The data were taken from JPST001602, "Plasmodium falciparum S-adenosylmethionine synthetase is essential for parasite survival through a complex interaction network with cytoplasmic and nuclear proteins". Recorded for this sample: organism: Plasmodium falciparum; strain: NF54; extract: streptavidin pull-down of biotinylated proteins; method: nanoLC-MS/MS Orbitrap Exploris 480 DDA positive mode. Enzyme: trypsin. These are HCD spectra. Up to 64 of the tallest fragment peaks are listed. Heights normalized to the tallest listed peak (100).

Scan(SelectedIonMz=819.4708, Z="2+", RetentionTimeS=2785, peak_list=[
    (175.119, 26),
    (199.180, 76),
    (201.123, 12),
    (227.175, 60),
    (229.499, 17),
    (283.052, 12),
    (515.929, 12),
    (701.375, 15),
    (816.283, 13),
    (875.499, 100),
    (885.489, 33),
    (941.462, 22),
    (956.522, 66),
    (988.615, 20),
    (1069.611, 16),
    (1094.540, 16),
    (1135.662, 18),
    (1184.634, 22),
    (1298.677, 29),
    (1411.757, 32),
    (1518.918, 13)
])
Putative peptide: IIIDNLAAILYSYR
ID confidence: secure, 98%
Mods: none
Error: +5.0 ppm
Explained intensity: 56%
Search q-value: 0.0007
Assignments: 199.180 = a2; 956.522 = y8; 227.175 = b2; 885.489 = y7; 1411.757 = y12; 1298.677 = y11; 175.119 = y1; 1069.611 = y9; 701.375 = y5